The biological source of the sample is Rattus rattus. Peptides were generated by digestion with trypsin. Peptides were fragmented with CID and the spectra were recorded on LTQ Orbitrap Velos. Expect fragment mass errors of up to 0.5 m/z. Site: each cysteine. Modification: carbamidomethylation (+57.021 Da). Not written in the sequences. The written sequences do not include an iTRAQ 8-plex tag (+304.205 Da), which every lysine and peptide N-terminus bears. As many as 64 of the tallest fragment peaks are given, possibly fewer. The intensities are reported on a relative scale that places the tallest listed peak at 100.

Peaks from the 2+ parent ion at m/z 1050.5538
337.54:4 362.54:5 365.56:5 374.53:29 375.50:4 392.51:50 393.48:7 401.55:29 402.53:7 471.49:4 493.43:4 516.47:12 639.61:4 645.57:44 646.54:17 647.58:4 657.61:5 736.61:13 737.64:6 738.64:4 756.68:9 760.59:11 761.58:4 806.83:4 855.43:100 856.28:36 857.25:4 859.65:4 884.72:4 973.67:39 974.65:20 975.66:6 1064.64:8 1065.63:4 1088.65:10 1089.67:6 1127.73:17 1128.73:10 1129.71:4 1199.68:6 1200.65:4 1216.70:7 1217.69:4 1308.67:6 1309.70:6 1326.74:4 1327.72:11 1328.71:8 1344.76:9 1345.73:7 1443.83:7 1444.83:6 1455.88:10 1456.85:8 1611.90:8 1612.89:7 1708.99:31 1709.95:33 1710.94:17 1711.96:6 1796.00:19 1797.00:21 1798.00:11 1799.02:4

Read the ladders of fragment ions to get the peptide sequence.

Precursor: m/z 1050.5538; charge: 2+; neutral mass: 2099.093 Da.

Start at 19.018 (water plus a proton) and follow the y series from the C-terminus:
y? 401.55: +382.53 = an unread stretch
y? 516.47: +114.92 = D
y? 645.57: +129.10 = E
y? 760.59: +115.02 = D
y? 859.65: +99.06 = V
y? 973.67: +114.02 = N
y? 1088.65: +114.98 = D
y? 1216.70: +128.05 = Q
y? 1344.76: +128.06 = Q
y? 1443.83: +99.07 = V
y? 1611.90: +168.07 = a gap that could be A + P
y? 1708.99: +97.09 = P
Spacing between the final y ion and MH+: 391.11 = S with the terminal +304.21

b ladder (N-terminus first), start = proton (1.007):
b1 392.51: +391.50 = S with the terminal +304.21
b? 657.61: +265.10 = a gap that could be H + Q
b? 756.68: +99.07 = V
b? 884.72: +128.04 = Q
b? 1127.73: +243.01 = a gap that could be D + Q, or E + N, or G + W, or R + S
b? 1455.88: +328.15 = an unread stretch

Result: SP(168.07 Da)VQQDNVDED(382.53 Da), incomplete where a mass is shown.

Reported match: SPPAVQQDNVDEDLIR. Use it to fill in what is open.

PA weighs 168.090, for the gap of 168.07.
LIR weighs 382.269, for the gap of 382.53.
Its calculated mass is 2099.080 Da, and the precursor gives 2099.093.

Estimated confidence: highly likely, 90%
Peak assignments: y15++ 855.43, b1 392.51, y5 645.57, y8 973.67, y15 M+1 1709.95, y15 1708.99, y3 401.55, b14-NH3 M+1 1797.00, y8 M+1 974.65, b14-NH3 1796.00, b8 1127.73, y5 M+1 646.54, y4 516.47, y11-NH3 1327.72, y6 760.59, b11 1455.88, b8 M+1 1128.73, y9 1088.65, y11 1344.76, b5 756.68, b11 M+1 1456.85, y11-NH3 M+1 1328.71, y14 1611.90, y14 M+1 1612.89, y3 M+1 402.53, y10 1216.70, b1 M+1 393.48, y12 1443.83, y11 M+1 1345.73, y10-NH3 1199.68, y9 M+1 1089.67, y12 M+1 1444.83, b4 657.61, y6 M+1 761.58, y10 M+1 1217.69, y7 859.65, y11-H2O 1326.74, y10-NH3 M+1 1200.65, b4-H2O 639.61, b6 884.72, b2-H2O 471.49